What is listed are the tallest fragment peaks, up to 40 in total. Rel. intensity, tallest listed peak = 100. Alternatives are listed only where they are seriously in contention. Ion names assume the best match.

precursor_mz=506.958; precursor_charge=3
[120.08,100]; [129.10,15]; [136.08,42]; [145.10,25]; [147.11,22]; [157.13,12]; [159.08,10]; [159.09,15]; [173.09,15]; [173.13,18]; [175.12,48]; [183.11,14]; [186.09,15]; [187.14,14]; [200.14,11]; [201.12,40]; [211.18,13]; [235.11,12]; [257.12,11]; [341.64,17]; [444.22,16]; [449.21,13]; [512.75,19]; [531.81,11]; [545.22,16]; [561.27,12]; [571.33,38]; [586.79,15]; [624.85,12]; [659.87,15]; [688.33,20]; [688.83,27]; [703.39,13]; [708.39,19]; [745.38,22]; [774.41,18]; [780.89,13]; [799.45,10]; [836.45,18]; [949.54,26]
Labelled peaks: y(1) 175.12, y(4) 571.33, y(5) 708.39, y(6) 836.45, y(7) 949.54, y(11)++ 659.87, y(12)++ 703.39, b(2) 201.12, b(2)-H2O 183.11, a(2) 173.13, immonium W 159.09
Best hit: LSAAQVLQHPWLR
Estimated probability: 99%
Mods: none; Intensity explained: 32%; Precursor neutral mass: 1517.852 Da

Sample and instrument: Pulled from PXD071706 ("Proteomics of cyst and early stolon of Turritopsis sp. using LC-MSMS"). The proteins underwent trypsin digestion. The instrument in this experiment was LTQ Orbitrap; ions were fragmented by HCD.